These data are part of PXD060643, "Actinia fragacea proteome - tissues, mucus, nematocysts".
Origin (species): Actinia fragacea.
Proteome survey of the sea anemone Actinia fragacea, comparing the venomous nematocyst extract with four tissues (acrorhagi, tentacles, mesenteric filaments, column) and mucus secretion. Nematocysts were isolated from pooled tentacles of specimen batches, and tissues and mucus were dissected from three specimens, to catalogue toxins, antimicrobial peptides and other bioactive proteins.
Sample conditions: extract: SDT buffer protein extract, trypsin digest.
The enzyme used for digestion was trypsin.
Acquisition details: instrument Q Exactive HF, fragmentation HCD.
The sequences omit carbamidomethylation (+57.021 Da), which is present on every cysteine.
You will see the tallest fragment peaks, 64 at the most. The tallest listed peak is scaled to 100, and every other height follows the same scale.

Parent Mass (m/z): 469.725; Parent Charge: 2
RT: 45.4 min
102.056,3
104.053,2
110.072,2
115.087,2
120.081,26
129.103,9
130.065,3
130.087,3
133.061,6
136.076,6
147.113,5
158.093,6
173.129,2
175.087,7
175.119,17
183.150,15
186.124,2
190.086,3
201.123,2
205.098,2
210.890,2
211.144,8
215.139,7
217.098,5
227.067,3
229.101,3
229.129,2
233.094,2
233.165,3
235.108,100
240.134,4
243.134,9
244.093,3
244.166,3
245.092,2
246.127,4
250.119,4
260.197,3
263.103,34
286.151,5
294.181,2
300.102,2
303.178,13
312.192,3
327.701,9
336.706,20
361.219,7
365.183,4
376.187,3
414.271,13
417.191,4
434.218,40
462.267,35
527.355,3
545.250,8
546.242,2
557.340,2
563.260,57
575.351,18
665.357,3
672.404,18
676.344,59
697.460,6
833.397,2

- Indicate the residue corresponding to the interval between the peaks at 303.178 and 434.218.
  The match is methionine (M): gap 131.040, residue mass 131.040.

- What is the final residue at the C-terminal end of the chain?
  Residue: arginine (R).

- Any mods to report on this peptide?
  Negative.

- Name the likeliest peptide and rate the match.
  DFLEMGAR
Confidence in the match: very strong
Other possibilities: none

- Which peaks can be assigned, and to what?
  102.056,immonium E
104.053,immonium M
120.081,immonium F
158.093,y1-17
175.119,y1
215.139,int LE-28
229.129,y2-17
235.108,a2
243.134,int LE
245.092,b2-18
263.103,b2
286.151,y3-17
303.178,y3
376.187,b3
417.191,y4-17
434.218,y4
545.250,y5-18
563.260,y5
676.344,y6

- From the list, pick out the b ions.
  b2 and b3.